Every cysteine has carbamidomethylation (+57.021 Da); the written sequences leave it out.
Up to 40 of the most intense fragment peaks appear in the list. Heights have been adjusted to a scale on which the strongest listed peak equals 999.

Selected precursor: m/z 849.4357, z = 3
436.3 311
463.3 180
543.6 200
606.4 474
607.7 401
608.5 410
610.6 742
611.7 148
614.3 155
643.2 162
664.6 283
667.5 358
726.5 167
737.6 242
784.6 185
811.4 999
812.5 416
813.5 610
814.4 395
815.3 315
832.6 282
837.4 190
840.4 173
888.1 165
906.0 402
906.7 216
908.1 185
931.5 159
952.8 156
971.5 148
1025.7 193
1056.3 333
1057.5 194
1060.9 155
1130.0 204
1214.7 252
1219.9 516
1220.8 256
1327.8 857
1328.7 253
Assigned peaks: y3 at 436.3 | b9++ at 543.6 | y5 at 606.4 | y11++ at 610.6 | b11++ at 664.6 | y6 at 737.6 | y7-H2O at 832.6 | b19++ at 1056.3 | b20++ at 1130.0 | b10 at 1214.7 | y11 at 1219.9 | y11 M+1 at 1220.8 | b11 at 1327.8 | b11 M+1 at 1328.7
Candidates, best first:
#1 [Carbamyl]-SVDQLEKEIELPSGQLMGLFNR 0.25
#2 SVDQLEK[Carbamyl]EIELPSGQLMGLFNR 0.10
#3 anything else 0.65
Observed mass: 2545.285 Da

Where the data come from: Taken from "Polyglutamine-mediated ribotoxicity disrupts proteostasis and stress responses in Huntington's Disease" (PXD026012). Species in the dataset: Homo sapiens and Mus musculus. Conditions of this sample: method: CID, ion trap MS/MS peak list (MaxQuant). Digested with trypsin. Fragment masses are of low resolution, good to about 0.5 m/z.